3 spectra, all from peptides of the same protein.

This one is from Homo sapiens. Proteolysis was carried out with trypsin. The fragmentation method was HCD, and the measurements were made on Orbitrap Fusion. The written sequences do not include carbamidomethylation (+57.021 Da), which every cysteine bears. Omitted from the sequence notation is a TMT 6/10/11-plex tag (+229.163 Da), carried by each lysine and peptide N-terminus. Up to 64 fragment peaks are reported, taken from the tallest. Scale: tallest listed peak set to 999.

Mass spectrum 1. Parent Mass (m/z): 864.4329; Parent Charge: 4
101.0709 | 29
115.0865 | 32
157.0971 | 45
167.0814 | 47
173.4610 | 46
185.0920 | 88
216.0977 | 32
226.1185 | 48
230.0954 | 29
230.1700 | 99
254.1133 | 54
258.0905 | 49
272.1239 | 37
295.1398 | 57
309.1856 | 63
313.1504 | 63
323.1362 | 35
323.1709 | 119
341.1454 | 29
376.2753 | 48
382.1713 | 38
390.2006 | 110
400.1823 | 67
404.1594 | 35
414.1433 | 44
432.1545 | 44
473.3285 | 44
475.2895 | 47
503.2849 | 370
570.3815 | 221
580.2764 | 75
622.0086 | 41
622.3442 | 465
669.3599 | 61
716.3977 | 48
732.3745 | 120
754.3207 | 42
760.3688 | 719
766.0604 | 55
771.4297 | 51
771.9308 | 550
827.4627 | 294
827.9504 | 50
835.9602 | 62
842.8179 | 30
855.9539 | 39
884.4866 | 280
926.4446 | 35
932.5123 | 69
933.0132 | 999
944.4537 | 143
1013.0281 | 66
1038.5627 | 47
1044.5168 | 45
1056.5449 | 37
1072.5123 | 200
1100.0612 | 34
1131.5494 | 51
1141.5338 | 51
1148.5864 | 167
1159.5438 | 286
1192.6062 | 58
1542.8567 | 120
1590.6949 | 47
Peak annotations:
* 376.2753 = y1 +K
* 473.3285 = y2 +P
* 570.3815 = y3 +P
* 827.4627 = y5 +PC
* 1542.8567 = y9
* 771.9308 = y9^2+
* 835.9602 = y10^2+ +Q
* 884.4866 = y11^2+ +P
* 933.0132 = y12^2+ +P
* 622.3442 = y12^3+
* 1013.0281 = y13^2+ +C
* 1056.5449 = y14^2+ +S
* 1100.0612 = y15^2+ +S
* 1148.5864 = y16^2+ +P
* 766.0604 = y16^3+
* 390.2006 = b1 +C
* 503.2849 = b2 +L
* 760.3688 = b4 +PC
* 944.4537 = b6 +PS
* 1072.5123 = b7 +Q
* 1159.5438 = b8 +S
* 1590.6949 = b12
* 926.4446 = b6-18
* 1141.5338 = b8-18
* 475.2895 = a2
* 732.3745 = a4
* 1044.5168 = a7
* 1131.5494 = a8
* 157.0971 = int(PS-28)
* 167.0814 = int(PS-18)
* 185.0920 = int(PS)
* 216.0977 = int(SQ)
* 226.1185 = int(PQ)
* 230.0954 = int(PC-28)
* 254.1133 = int(SPS-18)
* 258.0905 = int(PC)
* 272.1239 = int(SPS)
* 295.1398 = int(PSQ-18)
* 313.1504 = int(PSQ)
* 323.1709 = int(PPQ)
* 400.1823 = int(PSQS)
* 432.1545 = int(PSSC)
* 716.3977 = int(PCTK)
* 101.0709 = imm. Q
* 230.1700 = whole tag
Suggested sequence: CLPCPSQSPSSCPPQPCTKPCPPK
Est. probability: 99%
Close rivals: none close

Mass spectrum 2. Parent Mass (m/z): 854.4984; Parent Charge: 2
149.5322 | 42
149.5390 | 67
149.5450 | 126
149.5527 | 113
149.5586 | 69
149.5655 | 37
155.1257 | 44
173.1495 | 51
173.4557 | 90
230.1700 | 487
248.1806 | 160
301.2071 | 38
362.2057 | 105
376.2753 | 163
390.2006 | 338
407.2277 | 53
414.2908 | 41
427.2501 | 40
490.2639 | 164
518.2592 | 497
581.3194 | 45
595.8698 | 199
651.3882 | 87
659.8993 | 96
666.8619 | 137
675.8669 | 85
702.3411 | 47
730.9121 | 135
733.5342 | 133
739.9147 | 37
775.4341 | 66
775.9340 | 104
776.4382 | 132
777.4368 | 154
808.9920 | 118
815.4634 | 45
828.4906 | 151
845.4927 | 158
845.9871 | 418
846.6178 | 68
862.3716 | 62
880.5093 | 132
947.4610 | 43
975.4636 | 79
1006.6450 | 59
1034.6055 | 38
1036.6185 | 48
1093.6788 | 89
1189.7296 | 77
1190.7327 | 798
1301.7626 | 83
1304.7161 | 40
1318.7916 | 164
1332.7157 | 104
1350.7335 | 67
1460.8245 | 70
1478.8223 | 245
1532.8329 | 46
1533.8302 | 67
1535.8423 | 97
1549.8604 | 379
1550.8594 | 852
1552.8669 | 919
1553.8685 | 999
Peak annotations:
* 376.2753 = y1 +K
* 733.5342 = y2 +K
* 846.6178 = y3 +L
* 1006.6450 = y4 +C
* 1093.6788 = y5 +S
* 1190.7327 = y6 +P
* 595.8698 = y6^2+
* 1318.7916 = y7 +Q
* 659.8993 = y7^2+
* 390.2006 = b1 +C
* 518.2592 = b2 +Q
* 702.3411 = b4 +PS
* 862.3716 = b5 +C
* 975.4636 = b6 +L
* 1332.7157 = b7 +K
* 666.8619 = b7^2+
* 1301.7626 = y7-17
* 651.3882 = y7-17^2+
* 362.2057 = a1
* 490.2639 = a2
* 947.4610 = a6
* 1304.7161 = a7
* 845.4927 = precursor-18^2+
* 845.9871 = precursor-17^2+
* 815.4634 = int(PSCLK)
* 230.1700 = whole tag
Suggested sequence: CQPSCLKK
Est. probability: 99%
Close rivals: none close

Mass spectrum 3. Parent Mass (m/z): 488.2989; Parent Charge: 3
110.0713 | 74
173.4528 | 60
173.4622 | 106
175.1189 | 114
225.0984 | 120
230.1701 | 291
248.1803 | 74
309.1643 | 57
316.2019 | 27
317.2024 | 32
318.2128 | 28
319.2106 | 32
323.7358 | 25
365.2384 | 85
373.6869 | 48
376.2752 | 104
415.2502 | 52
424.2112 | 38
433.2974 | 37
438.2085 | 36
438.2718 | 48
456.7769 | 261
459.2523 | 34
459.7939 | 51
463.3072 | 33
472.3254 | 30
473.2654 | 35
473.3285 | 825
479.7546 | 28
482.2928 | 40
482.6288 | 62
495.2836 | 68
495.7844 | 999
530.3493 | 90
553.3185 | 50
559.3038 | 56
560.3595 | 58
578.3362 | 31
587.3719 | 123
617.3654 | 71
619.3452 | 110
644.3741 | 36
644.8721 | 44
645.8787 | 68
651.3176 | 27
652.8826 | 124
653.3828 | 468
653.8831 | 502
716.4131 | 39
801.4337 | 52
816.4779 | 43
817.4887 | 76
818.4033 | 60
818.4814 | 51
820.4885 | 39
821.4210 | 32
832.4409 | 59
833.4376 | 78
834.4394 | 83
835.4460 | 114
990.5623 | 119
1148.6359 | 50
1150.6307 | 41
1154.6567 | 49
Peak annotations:
* 376.2752 = y1 +K
* 473.3285 = y2 +P
* 317.2024 = b1 +S
* 438.2718 = b4^2+ +KSN
* 990.5623 = b5 +D
* 495.7844 = b5^2+
* 482.2928 = precursor-18^3+
* 482.6288 = precursor-17^3+
* 230.1701 = whole tag
Suggested sequence: SKSNDPK
Est. probability: 90%
Close rivals: none close

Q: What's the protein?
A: Late cornified envelope-like proline-rich protein 1 (LELP1, Q5T871).

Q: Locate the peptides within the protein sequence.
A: SKSNDPK (7-13), CQPSCLKK (31-38), CLPCPSQSPSSCPPQPCTKPCPPK (58-81).

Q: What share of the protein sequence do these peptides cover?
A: Residue count: 39 covered of 98 total (40%).